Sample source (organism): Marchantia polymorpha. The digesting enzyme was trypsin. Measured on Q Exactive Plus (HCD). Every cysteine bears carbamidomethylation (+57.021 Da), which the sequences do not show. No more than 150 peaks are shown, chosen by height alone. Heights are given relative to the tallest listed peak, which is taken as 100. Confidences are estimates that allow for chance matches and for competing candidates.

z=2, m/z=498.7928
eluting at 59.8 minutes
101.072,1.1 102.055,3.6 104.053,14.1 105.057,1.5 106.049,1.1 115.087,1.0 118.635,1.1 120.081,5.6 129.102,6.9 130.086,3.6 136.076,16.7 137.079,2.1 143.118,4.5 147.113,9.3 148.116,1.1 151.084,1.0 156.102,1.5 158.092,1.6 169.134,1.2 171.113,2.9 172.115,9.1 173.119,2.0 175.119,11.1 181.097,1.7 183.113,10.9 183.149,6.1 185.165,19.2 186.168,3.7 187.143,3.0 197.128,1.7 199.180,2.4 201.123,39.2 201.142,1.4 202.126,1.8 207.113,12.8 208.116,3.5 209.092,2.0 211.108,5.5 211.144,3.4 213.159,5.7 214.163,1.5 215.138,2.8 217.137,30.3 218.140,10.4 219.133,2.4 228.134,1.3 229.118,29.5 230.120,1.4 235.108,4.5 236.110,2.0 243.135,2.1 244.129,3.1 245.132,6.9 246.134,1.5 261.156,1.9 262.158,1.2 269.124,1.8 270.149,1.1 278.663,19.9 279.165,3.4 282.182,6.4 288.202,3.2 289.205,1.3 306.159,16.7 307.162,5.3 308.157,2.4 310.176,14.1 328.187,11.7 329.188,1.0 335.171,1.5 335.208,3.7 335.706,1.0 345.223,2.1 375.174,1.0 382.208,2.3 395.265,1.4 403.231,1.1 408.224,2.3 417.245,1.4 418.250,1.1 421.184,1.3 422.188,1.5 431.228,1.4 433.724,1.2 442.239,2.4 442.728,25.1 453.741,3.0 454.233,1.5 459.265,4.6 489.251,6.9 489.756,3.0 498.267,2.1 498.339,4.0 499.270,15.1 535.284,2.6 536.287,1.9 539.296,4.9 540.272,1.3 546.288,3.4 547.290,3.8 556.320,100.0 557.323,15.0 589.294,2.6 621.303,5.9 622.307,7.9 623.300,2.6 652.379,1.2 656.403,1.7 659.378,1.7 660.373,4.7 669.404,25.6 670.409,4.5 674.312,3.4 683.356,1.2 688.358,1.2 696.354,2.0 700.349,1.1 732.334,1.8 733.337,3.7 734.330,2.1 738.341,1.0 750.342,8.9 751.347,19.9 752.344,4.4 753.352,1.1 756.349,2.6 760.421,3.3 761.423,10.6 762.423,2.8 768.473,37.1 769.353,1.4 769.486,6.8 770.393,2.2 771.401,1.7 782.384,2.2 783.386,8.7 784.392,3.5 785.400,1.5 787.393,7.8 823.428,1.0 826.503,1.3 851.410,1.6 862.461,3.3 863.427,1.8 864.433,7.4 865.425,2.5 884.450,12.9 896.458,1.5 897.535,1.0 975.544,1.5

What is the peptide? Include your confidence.
* EVVLPNGIR: fairly confident

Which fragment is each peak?
556.320 y5, 201.123 a2, 768.473 y7, 229.118 b2, 669.404 y6, 278.663 y5++, 185.165 internal VL-CO, 557.323 y5 iso1, 310.176 b3-H2O, 328.187 b3, 175.119 y1, 183.149 internal LP-CO, 213.159 internal VL, 211.108 b2-H2O, 539.296 y5-NH3, 459.265 y4, 143.118 internal GI-CO, 670.409 y6 iso1, 335.208 y6++, 186.168 internal VL-CO iso1, 102.055 a1, 279.165 y5++ iso1, 211.144 internal LP, 288.202 y2, 171.113 internal GI, 442.239 y4-NH3, 382.208 internal LPNG, 345.223 y3, 202.126 a2 iso1, 269.124 internal PNG, 158.092 y1-NH3, 214.163 internal VL iso1, 230.120 b2 iso1, 289.205 y2 iso1, 652.379 y6-NH3, 270.149 y5-NH3++, 329.188 b3 iso1
Further peaks fit a co-eluting peptide: MLESLDMR/2 at m/z 497.74, with 245.132 b2, 306.159 y2, 421.184 y3, 621.303 y5, 750.342 y6, 863.427 y7